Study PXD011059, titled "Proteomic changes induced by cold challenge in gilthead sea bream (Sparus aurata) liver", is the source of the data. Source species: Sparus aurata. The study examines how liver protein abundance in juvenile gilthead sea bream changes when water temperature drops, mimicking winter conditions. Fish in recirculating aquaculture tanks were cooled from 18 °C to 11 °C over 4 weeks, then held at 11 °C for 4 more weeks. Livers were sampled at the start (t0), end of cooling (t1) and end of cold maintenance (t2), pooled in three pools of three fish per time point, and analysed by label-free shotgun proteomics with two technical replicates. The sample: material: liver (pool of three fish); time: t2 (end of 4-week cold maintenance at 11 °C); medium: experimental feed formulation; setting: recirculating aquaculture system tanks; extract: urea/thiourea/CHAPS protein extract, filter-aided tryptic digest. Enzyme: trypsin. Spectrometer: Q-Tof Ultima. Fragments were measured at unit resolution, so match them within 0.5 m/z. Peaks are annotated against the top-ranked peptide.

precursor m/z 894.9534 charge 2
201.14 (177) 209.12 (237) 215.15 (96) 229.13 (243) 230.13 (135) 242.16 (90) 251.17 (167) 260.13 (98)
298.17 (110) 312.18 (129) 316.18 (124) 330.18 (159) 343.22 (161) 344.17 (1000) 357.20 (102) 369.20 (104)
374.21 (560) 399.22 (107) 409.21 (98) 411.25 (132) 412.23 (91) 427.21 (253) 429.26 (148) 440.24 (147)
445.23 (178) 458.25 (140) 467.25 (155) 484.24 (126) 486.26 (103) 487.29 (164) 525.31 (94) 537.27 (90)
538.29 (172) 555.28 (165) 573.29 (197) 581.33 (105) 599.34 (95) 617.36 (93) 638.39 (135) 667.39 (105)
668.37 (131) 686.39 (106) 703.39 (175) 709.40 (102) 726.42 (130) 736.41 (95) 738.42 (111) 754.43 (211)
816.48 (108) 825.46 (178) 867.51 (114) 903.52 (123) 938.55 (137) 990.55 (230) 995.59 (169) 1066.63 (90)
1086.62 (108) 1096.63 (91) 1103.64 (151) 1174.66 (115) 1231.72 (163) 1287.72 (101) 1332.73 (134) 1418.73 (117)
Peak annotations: 374.21 is y3, 487.29 is y4, 703.39 is y6, 816.48 is y7, 903.52 is y8, 990.55 is y9, 1103.64 is y10, 1174.66 is y11, 1231.72 is y12, 1332.73 is y13, 229.13 is b2, 344.17 is b3, 686.39 is b7, 1086.62 is b11, 668.37 is b7-H2O, 201.14 is a2, 316.18 is a3, 429.26 is a4
ID: IDDLTGALSSLSELHAF (0.99)
Calculated monoisotopic mass: 1787.8941 Da
Precursor error: -1.1 ppm
Explained intensity: 40%
Bonds covered: 12 of 16
Termini: one end was not made by the enzyme
Order not shown by the fragments: I1-D2, S12-E13, H15-F17